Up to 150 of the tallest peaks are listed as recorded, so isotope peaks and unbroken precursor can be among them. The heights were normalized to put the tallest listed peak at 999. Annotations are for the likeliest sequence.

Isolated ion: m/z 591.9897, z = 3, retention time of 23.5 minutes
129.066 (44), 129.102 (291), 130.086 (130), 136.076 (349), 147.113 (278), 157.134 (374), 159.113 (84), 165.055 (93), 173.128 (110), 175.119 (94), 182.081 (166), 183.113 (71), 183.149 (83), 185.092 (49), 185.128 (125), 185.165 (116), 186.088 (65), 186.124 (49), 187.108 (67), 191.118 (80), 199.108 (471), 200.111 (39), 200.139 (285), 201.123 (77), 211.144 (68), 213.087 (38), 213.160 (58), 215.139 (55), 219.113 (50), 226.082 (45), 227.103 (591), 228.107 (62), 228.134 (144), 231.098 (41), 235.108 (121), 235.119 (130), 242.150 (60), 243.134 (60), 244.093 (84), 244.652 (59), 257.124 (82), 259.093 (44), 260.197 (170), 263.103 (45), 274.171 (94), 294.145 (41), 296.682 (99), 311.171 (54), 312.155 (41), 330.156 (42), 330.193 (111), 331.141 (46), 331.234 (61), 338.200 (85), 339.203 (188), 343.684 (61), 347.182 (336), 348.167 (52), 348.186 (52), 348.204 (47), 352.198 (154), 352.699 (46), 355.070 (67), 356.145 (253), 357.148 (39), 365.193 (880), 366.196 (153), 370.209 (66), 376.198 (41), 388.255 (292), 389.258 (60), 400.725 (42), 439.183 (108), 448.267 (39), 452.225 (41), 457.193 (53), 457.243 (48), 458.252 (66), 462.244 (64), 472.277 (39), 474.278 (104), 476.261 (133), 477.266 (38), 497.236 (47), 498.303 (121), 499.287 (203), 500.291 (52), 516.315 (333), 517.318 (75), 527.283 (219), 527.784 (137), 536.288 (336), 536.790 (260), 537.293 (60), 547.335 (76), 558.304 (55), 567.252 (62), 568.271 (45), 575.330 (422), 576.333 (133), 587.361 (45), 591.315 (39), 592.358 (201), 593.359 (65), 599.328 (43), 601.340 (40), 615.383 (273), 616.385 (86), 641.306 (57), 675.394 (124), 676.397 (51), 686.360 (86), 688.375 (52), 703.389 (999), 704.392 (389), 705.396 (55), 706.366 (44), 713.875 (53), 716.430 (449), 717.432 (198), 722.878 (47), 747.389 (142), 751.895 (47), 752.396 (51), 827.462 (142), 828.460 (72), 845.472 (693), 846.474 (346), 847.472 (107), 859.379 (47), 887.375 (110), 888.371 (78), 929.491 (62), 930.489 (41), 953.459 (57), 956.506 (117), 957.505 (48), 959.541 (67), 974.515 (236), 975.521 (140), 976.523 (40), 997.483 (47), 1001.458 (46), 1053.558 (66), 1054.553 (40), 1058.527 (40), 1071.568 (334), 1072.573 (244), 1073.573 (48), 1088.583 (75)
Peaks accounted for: 147.113 y(1), 260.197 y(2), 331.234 y(3), 388.255 y(4), 516.315 y(5), 615.383 y(6), 716.430 y(7), 845.472 y(8), 974.515 y(9), 1071.568 y(10), 536.288 y(10)^2, 228.134 b(2), 365.193 b(3), 462.244 b(4), 575.330 b(5), 703.389 b(6), 352.198 b(6)^2, 400.725 b(7)^2, 929.491 b(8), 1058.527 b(9), 129.102 y(1)-H2O, 130.086 y(1)-NH3, 499.287 y(5)-NH3, 827.462 y(8)-H2O, 956.506 y(9)-H2O, 1053.558 y(10)-H2O, 527.283 y(10)-H2O^2, 347.182 b(3)-H2O, 348.167 b(3)-NH3, 558.304 b(5)-NH3, 686.360 b(6)-NH3, 343.684 b(6)-NH3^2, 200.139 a(2), 547.335 a(5), 675.394 a(6), 129.066 internal-GA, 157.134 internal-AL-CO, 173.128 internal-TV-CO, 183.113 internal-TV-H2O, 183.149 internal-PL-CO, 185.128 internal-AL, 186.088 internal-QG, 199.108 internal-PE-CO, 201.123 internal-TV, 211.144 internal-PL, 213.087 internal-ET-H2O, 227.103 internal-PE, 231.098 internal-ET, 235.119 internal-HP, 242.150 internal-LQ, 257.124 internal-QGA, 259.093 internal-EE, 339.203 internal-PLQ, 348.204 internal-IHP, 356.145 internal-PEE, 370.209 internal-QGAL, 457.193 internal-PEET, 476.261 internal-HPLQ, 200.111 internal-PE-CO+i, 228.107 internal-PE+i, 348.186 b(3)-H2O+i, 352.699 b(6)^2+i, 357.148 internal-PEE+i, 366.196 b(3)+i, 389.258 y(4)+i, 477.266 internal-HPLQ+i, 500.291 y(5)-NH3+i, 517.318 y(5)+i, 527.784 y(10)-H2O^2+i, 536.790 y(10)^2+i, 537.293 y(10)^2+2i, 576.333 b(5)+i, 616.385 y(6)+i, 676.397 a(6)+i, 704.392 b(6)+i, 705.396 b(6)+2i, 717.432 y(7)+i, 828.460 y(8)-H2O+i, 846.474 y(8)+i, 847.472 y(8)+2i, 930.489 b(8)+i, 957.505 y(9)-H2O+i, 975.521 y(9)+i, 976.523 y(9)+2i, 1054.553 y(10)-H2O+i, 1072.573 y(10)+i, 1073.573 y(10)+2i
Top candidate: NIHPLQPEETVQGALK
ID confidence: 0.99
Modifications: none | Chemical formula: C78H128N22O25 | Calculated monoisotopic mass: 1772.9421 Da | Error: +2.9 ppm | Explained intensity: 76% | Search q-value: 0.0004 | Protein: Probable glycine dehydrogenase (decarboxylating) subunit 2 (gcvPB, A0A1H2VI55) | Residues: 101-116 | Protein's organism: Tepidimicrobium xylanilyticum | Measured neutral mass: 1772.947 Da | Order not fixed by the main ion series: N1-I2

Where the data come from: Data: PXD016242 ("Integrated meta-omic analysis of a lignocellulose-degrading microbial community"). Conditions of this sample: organism: SEM1b microbial consortium (Ruminiclostridium thermocellum, Coprothermobacter proteolyticus, Methanothermobacter thermautotrophicus and others); material: cells from culture; medium: spruce cellulose medium; time: 38 h. Peptides were produced with trypsin as the protease. Note that the data were acquired on Q Exactive with HCD fragmentation.